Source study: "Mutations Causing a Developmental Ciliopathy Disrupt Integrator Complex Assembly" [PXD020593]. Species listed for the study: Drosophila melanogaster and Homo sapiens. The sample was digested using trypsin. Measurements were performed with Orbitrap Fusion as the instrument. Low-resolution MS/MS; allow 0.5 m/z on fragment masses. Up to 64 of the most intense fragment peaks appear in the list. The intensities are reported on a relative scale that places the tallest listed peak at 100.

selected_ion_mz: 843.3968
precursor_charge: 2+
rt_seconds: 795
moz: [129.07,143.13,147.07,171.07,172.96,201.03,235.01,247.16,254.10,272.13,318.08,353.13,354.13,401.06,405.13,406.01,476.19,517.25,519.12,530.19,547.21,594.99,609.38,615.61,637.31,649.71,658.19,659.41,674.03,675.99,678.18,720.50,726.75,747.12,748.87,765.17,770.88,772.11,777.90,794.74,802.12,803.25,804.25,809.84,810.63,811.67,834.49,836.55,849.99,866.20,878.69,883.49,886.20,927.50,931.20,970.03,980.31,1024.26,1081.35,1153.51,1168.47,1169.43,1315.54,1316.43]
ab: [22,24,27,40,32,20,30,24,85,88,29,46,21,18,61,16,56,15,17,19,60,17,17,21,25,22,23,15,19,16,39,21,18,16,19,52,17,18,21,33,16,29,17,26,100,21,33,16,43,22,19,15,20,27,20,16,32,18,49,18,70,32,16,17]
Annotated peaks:
mz,ion
147.07,y1 +K
318.08,y3 +GN
405.13,y4 +S
476.19,y5 +A
547.21,y6 +A
678.18,y7 +M
765.17,y8 +S
866.20,y9 +T
980.31,y10 +N
1081.35,y11 +T
1168.47,y12 +S
1315.54,y13 +M(ox)
658.19,y13(2+)
171.07,b2 +AV
272.13,b3 +T
129.07,y1-18
530.19,y6-17
254.10,b3-18
353.13,b4-18
803.25,b8-17
143.13,a2
834.49,prec-18(2+)
406.01,y4 iso1
804.25,b8-17 iso1
1169.43,y12 iso1
Call: AVTVM(ox)STNTSMAASGNK [99%]
Modified residues: oxidation on M5
Intensity explained: 53%
Bond coverage: 14 of 16
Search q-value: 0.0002
Neutral mass: 1684.779 Da